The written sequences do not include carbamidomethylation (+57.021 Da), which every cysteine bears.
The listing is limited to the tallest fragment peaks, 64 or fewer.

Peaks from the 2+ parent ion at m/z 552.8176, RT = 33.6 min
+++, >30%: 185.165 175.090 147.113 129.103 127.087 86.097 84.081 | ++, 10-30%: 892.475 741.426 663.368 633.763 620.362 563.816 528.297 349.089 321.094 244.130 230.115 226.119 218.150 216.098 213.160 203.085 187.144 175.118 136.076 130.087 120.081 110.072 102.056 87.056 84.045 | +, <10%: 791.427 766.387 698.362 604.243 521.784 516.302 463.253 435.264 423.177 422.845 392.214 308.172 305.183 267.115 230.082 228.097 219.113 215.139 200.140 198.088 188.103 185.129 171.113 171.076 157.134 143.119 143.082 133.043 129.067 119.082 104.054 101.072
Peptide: LVTQSLASTGK, probability 0.99
Modifications: none
Chemical formula: C47H85N13O17
Monoisotopic mass: 1103.6186 Da
Mass error: +1.8 ppm
Intensity explained: 45%
Bond coverage: 7 of 10
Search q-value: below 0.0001
Protein match: Dihydroflavonol-4-reductase (Esi_0017_0193, D7FMQ6)
Residues: 91-101
Taxon: Ectocarpus siliculosus
Measured neutral mass: 1103.621 Da
Residues the ladder does not order: L1-V2, S5-L6, T9-G10
Labelled peaks:
y1 147.113
y3 305.183
y4 392.214
y5 463.253
y7 663.368
y8 791.427
y9 892.475
b2 213.160
y1-H2O 129.103
y1-NH3 130.087
a2 185.165
imm. Q-NH3 84.045
imm. K-NH3 84.081
imm. L/I 86.097
imm. Q 101.072

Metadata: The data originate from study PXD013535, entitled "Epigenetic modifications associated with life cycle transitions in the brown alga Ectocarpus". The sample under study is from Ectocarpus siliculosus. Sample details: strain: Ec32; material: histones from isolated nuclei; extract: acid-extracted histones, SDS-PAGE gel band, protease digest. Cleaved with trypsin. Fragment spectra were generated by HCD and measured on Q Exactive HF-X.